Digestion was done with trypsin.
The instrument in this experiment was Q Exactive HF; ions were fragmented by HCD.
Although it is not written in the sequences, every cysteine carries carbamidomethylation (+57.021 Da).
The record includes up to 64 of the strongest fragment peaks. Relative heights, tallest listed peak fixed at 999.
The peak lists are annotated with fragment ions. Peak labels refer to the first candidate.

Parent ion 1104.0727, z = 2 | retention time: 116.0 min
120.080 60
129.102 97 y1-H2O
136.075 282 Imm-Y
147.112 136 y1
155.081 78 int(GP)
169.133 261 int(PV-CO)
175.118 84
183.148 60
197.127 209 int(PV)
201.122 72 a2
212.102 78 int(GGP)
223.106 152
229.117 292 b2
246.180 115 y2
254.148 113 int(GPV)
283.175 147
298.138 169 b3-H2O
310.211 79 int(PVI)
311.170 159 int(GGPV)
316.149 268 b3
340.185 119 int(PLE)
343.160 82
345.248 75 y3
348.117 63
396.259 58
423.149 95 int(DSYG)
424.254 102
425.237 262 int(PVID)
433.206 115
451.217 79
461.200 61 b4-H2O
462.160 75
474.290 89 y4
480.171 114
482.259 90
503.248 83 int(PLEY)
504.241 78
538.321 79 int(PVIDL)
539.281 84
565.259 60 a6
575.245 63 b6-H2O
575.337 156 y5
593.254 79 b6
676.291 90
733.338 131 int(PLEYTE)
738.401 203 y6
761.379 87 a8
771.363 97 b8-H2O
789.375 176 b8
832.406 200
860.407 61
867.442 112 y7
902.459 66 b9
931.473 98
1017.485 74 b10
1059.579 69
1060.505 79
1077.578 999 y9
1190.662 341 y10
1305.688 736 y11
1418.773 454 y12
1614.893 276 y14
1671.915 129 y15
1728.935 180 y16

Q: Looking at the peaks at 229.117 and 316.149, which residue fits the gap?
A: They sit 87.032 apart, and that matches serine (S) (residue mass 87.032).

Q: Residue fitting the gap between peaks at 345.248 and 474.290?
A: The match is glutamate (E): gap 129.042, residue mass 129.043.

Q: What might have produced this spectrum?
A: IDSYGGPVIDLPLEYTEVVK
How sure: near certain

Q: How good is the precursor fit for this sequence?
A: That is an error of -4.6 ppm, since the calculated m/z is 1104.0777.